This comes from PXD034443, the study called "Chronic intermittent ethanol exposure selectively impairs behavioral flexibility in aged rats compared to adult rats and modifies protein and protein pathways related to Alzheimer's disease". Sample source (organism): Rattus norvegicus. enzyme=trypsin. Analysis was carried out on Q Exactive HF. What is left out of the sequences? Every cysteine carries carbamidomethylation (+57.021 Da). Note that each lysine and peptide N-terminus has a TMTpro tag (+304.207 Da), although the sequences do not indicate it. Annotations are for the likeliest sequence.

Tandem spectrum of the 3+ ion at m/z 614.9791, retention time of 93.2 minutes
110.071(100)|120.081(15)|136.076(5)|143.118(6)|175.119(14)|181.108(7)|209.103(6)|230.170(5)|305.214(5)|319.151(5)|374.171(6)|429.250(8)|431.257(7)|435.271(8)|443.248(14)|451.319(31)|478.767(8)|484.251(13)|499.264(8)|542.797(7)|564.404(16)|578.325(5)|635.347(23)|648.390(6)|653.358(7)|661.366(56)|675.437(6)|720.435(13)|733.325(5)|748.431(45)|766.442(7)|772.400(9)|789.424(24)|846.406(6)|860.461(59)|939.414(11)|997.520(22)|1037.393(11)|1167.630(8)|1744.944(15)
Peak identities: 175.119 = y1 | 435.271 = y3 | 661.366 = y5 | 789.424 = y6 | 860.461 = y7 | 997.520 = y8 | 499.264 = y8^2 | 1167.630 = y10 | 733.325 = b4 | 846.406 = b5 | 772.400 = y6-NH3 | 431.257 = b2-H3PO4 | 578.325 = b3-H3PO4 | 635.347 = b4-H3PO4 | 748.431 = b5-H3PO4 | 443.248 = b6-H3PO4^2 | 478.767 = b7-H3PO4^2 | 542.797 = b8-H3PO4^2 | 181.108 = int HA-CO | 209.103 = int HA | 374.171 = int PEF | 110.071 = imm(H) | 120.081 = imm(F) | 305.214 = whole tag
Possible identities:
- GS(+79.97)FGLHAQPEFLR	99%
Mods: phosphorylation on S2; Formula: C75[13C]7H125N20[15N]2O24P; Theoretical neutral mass: 1841.9150 Da; Precursor mass error: +0.2 ppm; Protein match: Membrane-associated phosphatidylinositol transfer protein 3 (Pitpnm3, M0RDK4); Residues: 906-918; Observed mass: 1841.915 Da; Order taken from the database: G1-F3, P9-E10, F11-L12